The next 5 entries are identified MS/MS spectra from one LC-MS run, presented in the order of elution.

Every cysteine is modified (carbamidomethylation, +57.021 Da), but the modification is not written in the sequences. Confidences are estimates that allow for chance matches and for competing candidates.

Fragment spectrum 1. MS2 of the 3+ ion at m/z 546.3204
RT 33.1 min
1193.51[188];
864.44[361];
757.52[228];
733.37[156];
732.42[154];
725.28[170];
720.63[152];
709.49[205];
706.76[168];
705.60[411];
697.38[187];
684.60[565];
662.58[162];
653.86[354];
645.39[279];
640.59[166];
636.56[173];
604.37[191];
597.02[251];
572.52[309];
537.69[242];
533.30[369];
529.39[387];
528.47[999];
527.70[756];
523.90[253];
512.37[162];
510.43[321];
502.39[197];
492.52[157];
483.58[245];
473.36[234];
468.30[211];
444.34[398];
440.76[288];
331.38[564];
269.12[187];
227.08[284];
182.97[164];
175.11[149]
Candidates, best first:
1) IILNAAGNINAQIVGR (highly likely, 90%)
Matched intensity: 26% | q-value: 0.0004 | Order taken from the database: I1-I9, N10-A11, V14-G15
Peak assignments:
y1: 175.11
y3: 331.38
b9(2+): 440.76
y4: 444.34
b11(2+): 533.30
y5: 572.52
b7-NH3: 636.56
b13(2+): 653.86
b15(2+): 732.42
y7: 757.52

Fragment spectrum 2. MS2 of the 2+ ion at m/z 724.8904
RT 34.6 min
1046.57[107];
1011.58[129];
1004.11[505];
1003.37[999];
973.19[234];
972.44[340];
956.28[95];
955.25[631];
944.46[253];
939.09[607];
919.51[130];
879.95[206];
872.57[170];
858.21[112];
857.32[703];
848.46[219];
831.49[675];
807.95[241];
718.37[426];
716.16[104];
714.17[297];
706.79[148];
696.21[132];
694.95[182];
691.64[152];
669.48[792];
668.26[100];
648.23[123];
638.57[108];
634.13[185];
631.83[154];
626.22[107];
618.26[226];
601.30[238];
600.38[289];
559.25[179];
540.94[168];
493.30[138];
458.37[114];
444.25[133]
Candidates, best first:
1) SVFGNIIPSSTGAAK (highly likely, 90%)
Matched intensity: 20% | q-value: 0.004 | Order taken from the database: S1-V2, F3-N5, P8-K15
Peak assignments:
b6-H2O: 600.38
b6: 618.26
y13(2+): 631.83
parent-H2O(2+): 716.16
y8: 718.37
y9: 831.49
y10: 944.46

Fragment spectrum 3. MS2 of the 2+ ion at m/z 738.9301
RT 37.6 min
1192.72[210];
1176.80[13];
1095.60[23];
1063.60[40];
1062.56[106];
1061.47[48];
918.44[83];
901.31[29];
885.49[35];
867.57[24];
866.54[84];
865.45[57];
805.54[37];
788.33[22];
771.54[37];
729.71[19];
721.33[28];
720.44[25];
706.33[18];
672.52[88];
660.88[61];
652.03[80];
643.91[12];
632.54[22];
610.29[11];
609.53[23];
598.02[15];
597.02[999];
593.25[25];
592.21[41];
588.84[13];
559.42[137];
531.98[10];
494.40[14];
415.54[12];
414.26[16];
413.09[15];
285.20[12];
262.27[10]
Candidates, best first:
1) GVQPPINVLPSLSR (almost certain, 99%)
Matched intensity: 69% | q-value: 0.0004 | Order taken from the database: G1-V2, P5-I6, P10-R14
Peak assignments:
y5: 559.42
b6: 592.21
y11(2+): 597.02
y12(2+): 660.88
y6: 672.52
y7: 771.54
b8-NH3: 788.33
b8: 805.54
y8: 885.49
b9: 918.44
y10: 1095.60
y11: 1192.72

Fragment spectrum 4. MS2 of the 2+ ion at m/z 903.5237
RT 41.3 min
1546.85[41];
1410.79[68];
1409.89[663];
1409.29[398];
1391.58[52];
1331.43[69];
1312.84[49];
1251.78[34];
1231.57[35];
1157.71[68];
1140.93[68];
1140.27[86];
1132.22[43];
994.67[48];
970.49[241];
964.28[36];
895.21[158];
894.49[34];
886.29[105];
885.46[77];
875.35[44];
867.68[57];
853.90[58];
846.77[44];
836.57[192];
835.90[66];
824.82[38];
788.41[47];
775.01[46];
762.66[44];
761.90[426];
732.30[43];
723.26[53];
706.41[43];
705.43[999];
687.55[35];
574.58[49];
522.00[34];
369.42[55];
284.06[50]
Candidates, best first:
1) IAVIPGDGIGPEIVGASIK (almost certain, 99%)
Matched intensity: 64% | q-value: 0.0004 | Order taken from the database: I1-V3, G6-D7, G10-E12, I13-S17, I18-K19
Peak assignments:
b3: 284.06
a4: 369.42
y7: 687.55
y15(2+) or b8-H2O: 705.43
b8: 723.26
y16(2+): 761.90
b9: 836.57
b10-H2O: 875.35
parent-H2O(2+): 894.49
y10: 970.49
y12: 1140.27
y14: 1312.84
y15-H2O: 1391.58
y15: 1409.89
y15+i: 1410.79
b17: 1546.85

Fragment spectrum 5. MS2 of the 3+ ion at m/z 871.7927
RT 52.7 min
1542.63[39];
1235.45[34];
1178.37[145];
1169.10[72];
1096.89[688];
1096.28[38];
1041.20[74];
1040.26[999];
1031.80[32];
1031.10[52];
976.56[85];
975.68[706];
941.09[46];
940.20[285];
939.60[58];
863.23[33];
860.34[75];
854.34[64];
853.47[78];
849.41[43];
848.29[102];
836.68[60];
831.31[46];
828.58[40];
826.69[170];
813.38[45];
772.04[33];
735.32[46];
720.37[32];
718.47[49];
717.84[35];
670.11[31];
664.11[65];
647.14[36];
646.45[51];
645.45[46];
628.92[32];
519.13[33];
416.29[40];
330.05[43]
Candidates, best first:
1) GSNYLEALNNVETVVFDKTGTLTK (highly likely, 90%)
Matched intensity: 75% | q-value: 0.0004 | Order taken from the database: G1-N3, N10-F16, D17-T19, G20-K24
Peak assignments:
y5: 519.13
b6-NH3: 647.14
b6: 664.11
b7: 735.32
y15(2+): 826.69
b8-NH3: 831.31
b8: 848.29
b8+i: 849.41
y8: 863.23
y17(2+): 940.20
y18(2+): 975.68
y19-H2O(2+): 1031.10
y19(2+): 1040.26
y20(2+): 1096.89
y21-H2O(2+): 1169.10
y21(2+): 1178.37

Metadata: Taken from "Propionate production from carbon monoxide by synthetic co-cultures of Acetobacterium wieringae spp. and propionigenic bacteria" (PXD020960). The study covers Acetobacterium wieringae and Anaerotignum neopropionicum DSM 3847. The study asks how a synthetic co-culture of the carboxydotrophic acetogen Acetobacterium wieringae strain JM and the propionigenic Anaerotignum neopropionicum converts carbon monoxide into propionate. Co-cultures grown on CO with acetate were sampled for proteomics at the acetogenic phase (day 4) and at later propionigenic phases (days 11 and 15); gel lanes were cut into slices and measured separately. Cell pellets lysed in SDS buffer with sonication; 60 µg protein run shortly on SDS-PAGE, lane cut into four slices, reduced, alkylated, in-gel trypsin digested, C18 cleanup; nanoLC C18 reversed phase, LTQ-Orbitrap XL positive mode, data-dependent CID MS/MS, label-free quantitation. Experimental condition: strain: Acetobacterium wieringae strain JM + Anaerotignum neopropionicum DSM 3847; material: cell pellet; treatment: carbon monoxide with 20 mM acetate; medium: basal medium with 1 mM formate, 0.1 g/L yeast extract, 20 mM acetate, CO/N2/CO2 (50:30:20) headspace; time: day 15; extract: SDS lysate, in-gel trypsin digest; fraction: gel slice 1. The protease here was trypsin. Spectra were acquired by CID fragmentation. Fragment m/z values are accurate only to about 0.5.